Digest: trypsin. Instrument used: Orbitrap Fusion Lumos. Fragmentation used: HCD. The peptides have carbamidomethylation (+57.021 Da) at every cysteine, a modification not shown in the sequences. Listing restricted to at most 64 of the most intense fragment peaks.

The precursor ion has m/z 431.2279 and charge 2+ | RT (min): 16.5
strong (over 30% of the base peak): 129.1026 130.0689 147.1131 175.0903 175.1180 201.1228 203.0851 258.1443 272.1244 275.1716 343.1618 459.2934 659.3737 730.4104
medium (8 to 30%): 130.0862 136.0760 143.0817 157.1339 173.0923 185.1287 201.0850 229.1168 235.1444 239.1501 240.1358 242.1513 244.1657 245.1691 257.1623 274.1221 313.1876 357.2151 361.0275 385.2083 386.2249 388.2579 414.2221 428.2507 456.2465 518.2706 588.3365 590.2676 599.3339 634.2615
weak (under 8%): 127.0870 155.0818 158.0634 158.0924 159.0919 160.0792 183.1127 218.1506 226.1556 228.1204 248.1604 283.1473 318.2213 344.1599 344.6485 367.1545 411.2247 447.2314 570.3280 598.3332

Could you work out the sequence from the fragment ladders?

The 2+ precursor at m/z 431.2279 corresponds to a neutral mass of 860.441 Da.

y ions, from the C-terminus, starting at water plus a proton (19.018):
y1 147.1131: +128.0953 = K
y2 275.1716: +128.0585 = Q
y3 388.2579: +113.0863 = L/I
y4 459.2934: +71.0355 = A
y5 588.3365: +129.0431 = E
y6 659.3737: +71.0372 = A
y7 730.4104: +71.0367 = A
Step from the final y ion to the whole peptide (MH+): 131.04 = M

Reading the b ions from the N-terminus, with a proton (1.007) as the start:
b2 203.0851: +202.0778 = a gap that may be A + M, or D + S, or T + T (this step gives no order)
b3 274.1221: +71.0370 = A

The matching peptide is MAAEALQK; 860.443 Da is its calculated mass. The masses do not tell L from I, so that choice is not read from the ladders.

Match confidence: confident
Marked peaks: 129.1026: y1-H2O | 130.0862: y1-NH3 | 147.1131: y1 | 175.0903: a2 | 203.0851: b2 | 257.1623: y2-H2O | 258.1443: y2-NH3 | 272.1244: internal AAE | 274.1221: b3 | 275.1716: y2 | 313.1876: internal ALQ | 343.1618: internal AAEA | 385.2083: internal AEAL | 388.2579: y3 | 459.2934: y4 | 570.3280: y5-H2O | 588.3365: y5 | 659.3737: y6 | 730.4104: y7